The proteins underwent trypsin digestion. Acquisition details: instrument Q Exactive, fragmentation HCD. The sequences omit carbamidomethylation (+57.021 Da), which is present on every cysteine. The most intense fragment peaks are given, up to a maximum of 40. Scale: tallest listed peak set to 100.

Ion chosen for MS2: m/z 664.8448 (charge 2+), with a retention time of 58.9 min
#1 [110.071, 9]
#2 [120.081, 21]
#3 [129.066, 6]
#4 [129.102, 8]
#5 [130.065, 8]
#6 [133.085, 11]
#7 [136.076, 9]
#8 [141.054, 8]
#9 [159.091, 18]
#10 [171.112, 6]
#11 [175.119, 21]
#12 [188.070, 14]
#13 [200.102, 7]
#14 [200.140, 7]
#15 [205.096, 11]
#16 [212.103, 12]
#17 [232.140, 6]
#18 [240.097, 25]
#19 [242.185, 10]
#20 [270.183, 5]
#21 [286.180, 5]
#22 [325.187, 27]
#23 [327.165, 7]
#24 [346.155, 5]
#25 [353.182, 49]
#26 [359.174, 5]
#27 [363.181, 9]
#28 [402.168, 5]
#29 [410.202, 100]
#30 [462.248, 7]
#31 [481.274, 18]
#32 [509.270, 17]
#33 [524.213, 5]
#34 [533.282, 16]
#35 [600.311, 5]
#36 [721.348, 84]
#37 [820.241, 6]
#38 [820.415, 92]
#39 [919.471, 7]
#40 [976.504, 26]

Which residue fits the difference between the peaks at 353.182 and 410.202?
The gap is 57.020, which matches glycine (G), residue mass 57.021.

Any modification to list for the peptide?
Affirmative: cyclisation to pyroglutamate on the N-terminus.

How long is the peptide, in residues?
It has 13 residues.

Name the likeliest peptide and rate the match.
- (pyro)-QQIGVVGMAVMGR	near certain

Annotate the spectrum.
y1: 175.119
y2: 232.140
y3: 363.181
y4: 462.248
y5: 533.282
y7: 721.348
y8: 820.415
y10: 976.504
b2: 240.097
b3: 353.182
b4: 410.202
b5: 509.270
y3-NH3: 346.155
a2: 212.103
a3: 325.187
a5: 481.274
int(IG): 171.112
int(VGMA): 359.174